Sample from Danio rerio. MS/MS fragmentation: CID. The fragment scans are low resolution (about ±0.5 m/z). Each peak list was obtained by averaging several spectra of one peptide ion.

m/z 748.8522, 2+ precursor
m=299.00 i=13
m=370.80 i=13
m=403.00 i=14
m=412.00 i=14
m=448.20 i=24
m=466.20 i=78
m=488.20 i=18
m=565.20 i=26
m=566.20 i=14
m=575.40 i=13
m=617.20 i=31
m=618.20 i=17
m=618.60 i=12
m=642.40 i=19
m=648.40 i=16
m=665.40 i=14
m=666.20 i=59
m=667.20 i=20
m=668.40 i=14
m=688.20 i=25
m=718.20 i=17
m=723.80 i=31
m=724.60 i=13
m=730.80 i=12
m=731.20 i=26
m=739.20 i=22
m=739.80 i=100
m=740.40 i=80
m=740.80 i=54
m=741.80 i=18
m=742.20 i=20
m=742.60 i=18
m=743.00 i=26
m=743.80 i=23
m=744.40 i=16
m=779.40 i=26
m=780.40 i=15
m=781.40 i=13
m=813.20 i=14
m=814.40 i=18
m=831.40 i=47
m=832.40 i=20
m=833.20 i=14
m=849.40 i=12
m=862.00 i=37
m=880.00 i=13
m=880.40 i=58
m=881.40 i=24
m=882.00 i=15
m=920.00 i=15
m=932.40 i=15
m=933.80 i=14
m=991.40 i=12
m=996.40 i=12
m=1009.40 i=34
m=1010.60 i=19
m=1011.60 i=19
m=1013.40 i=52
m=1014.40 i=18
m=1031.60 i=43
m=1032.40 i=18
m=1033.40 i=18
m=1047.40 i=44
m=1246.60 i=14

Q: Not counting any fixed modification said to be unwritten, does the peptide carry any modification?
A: No, none to report.

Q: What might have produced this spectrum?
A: AGEMVETLTVGGTTM
Estimated confidence: very high, 99%

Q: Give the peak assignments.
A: y(5)+ (466.20), b(5)+ (488.20), y(6)+ (565.20), b(6)+ (617.20), y(7)+ (666.20), y(7)+ M+1 (667.20), b(7)+ (718.20), p-H2O++ (739.80), y(8)+ (779.40), y(8)+ M+1 (780.40), b(8)+ (831.40), b(8)+ M+1 (832.40), y(9)+ (880.40), y(9)+ M+1 (881.40), b(9)+ (932.40), y(10)-H2O+ (991.40), y(10)+ (1009.40), y(10)+ M+1 (1010.60), b(10)-H2O+ (1013.40), b(10)-H2O+ M+1 (1014.40), b(10)+ (1031.60), b(10)+ M+1 (1032.40), b(13)+ (1246.60)

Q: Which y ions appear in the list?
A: y5, y6, y7, y8, y9 and y10.

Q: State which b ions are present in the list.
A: b5, b6, b7, b8, b9, b10 and b13.

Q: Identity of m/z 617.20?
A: That peak, m/z 617.20, is b(6)+: the first 6 residues (AGEMVE), charge 1+.

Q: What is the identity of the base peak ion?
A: The m/z 739.80 peak is p-H2O++, meaning the whole peptide after loss of water.